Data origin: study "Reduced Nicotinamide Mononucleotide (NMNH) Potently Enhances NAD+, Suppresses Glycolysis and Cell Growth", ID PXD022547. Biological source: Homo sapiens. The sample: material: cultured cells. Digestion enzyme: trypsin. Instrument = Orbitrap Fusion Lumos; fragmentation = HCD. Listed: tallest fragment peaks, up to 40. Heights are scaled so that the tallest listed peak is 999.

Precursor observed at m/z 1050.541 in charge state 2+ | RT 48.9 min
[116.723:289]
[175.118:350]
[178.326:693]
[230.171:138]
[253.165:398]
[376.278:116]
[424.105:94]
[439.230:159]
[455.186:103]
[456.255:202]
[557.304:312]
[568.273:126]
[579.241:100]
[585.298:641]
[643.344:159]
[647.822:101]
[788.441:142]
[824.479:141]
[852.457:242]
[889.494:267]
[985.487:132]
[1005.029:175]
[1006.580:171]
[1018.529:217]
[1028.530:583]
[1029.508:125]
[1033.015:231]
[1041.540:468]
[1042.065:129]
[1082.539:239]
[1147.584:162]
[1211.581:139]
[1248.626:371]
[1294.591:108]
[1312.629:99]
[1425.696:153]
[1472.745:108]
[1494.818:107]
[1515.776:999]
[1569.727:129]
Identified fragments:
175.118 y1 +R
788.441 y7
889.494 y8 +T
1018.529 y9 +E
1147.584 y10 +E
1248.626 y11 +T
1515.776 y14 +PAV
456.255 b4
585.298 b5 +E
852.457 b8 +PAV
1082.539 b10 +TE
1211.581 b11 +E
1312.629 b12 +T
1425.696 b13 +L
985.487 y18-NH3++
253.165 b2-NH3
439.230 b4-NH3
568.273 b5-NH3
647.822 b12-H2O++
557.304 a5
1041.540 prec-H2O++
Shortlist:
  IRGEEPAVTEETLC(cam)VGLAR (confident)
Molecular formula: C88H150N26O31S
Monoisotopic mass: 2099.0681 Da
Matched intensity: 62%
Cleavages seen: 9 of 18
Taxon: Homo sapiens
Precursor neutral mass: 2099.067 Da